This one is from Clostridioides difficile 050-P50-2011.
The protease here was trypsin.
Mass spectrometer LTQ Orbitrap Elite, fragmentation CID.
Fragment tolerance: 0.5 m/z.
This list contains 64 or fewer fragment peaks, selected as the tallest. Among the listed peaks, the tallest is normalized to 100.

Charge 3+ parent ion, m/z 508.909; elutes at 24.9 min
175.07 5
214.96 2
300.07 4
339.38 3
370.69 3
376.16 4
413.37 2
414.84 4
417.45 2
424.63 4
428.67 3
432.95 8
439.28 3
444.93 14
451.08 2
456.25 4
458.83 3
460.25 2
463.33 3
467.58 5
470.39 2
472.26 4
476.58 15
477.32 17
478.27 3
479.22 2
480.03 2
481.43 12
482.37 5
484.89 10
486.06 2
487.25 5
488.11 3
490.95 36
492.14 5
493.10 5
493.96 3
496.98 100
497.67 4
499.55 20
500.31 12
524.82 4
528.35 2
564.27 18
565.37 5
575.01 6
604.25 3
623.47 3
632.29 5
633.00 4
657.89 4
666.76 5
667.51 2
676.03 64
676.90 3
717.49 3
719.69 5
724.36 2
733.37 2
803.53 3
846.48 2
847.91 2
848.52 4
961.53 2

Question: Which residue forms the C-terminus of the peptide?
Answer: Arginine, written R.

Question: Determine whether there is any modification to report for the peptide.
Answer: None.

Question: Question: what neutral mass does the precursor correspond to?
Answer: The calculation (m/z − 1.00728) × 3 returns 1523.705 Da.

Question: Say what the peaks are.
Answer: [(376.16, "y3"), (424.63, "b8++"), (444.93, "y12-H2O+++"), (477.32, "y4"), (478.27, "y4 isotope"), (481.43, "b9++"), (524.82, "b10++"), (564.27, "y5"), (565.37, "y5 isotope"), (676.03, "y12++ or b13++"), (733.37, "b7"), (961.53, "b9")]

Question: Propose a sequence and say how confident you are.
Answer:
  SSSDEKVDISTNSR - confident, 99%

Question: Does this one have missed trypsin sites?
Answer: 1, namely after K6.

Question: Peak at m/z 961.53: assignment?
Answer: The m/z 961.53 peak is b9, meaning the first 9 residues (SSSDEKVDI), charge 1+.

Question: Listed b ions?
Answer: b7, b8, b9 and b10.

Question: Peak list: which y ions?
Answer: y3, y4 and y5.